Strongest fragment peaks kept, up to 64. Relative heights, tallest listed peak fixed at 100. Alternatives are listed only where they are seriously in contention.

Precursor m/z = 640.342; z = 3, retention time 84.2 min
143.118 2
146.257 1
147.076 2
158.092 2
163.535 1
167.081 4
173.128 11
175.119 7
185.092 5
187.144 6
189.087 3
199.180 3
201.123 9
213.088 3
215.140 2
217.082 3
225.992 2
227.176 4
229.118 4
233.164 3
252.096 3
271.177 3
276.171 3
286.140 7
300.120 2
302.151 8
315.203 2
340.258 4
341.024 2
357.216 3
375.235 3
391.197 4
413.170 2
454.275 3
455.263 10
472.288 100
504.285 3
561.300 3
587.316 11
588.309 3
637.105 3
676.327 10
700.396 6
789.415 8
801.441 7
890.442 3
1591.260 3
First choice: GDIFKDLLSETIDPSIR (0.99)
Modified residues: none
Chemical formula: C85H139N21O29
Calculated monoisotopic mass: 1918.0048 Da
Cleavages seen: 10 of 16
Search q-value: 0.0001
From protein: Signal recognition particle subunit SRP68 (MMYC01_204399, A0A175W817)
Peak annotations:
y_1 175.119
y_3 375.235
y_4 472.288
y_5 587.316
y_6 700.396
y_7 801.441
b_3 286.140
b_5 561.300
b_6 676.327
b_7 789.415
y_1-NH3 158.092
y_2-NH3 271.177
y_4-H2O 454.275
y_4-NH3 455.263
PS-H2O internal 167.081
LS-CO internal 173.128
PS internal 185.092
TI-CO internal 187.144
SE-CO internal 189.087
LL-CO internal 199.180
LS internal 201.123
DP internal 213.088
TI internal 215.140
SE internal 217.082
LL internal 227.176
DI internal 229.118
FK internal 276.171
DPS internal 300.120
KDL internal 357.216
FKD internal 391.197
DIFK internal 504.285

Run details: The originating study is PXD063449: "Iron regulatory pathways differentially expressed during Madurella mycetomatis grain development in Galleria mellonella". The sample was sourced from Madurella mycetomatis. Sample details: strain: MM55; material: mycelia; treatment: iron limitation; time: 7 days; medium: iron-deplete yeast nitrogen base with glucose and glutamine, pH 6.5; extract: SDS lysate, FASP tryptic digest. Protease for the digest: trypsin. MS instrument: Q Exactive | fragmentation: HCD.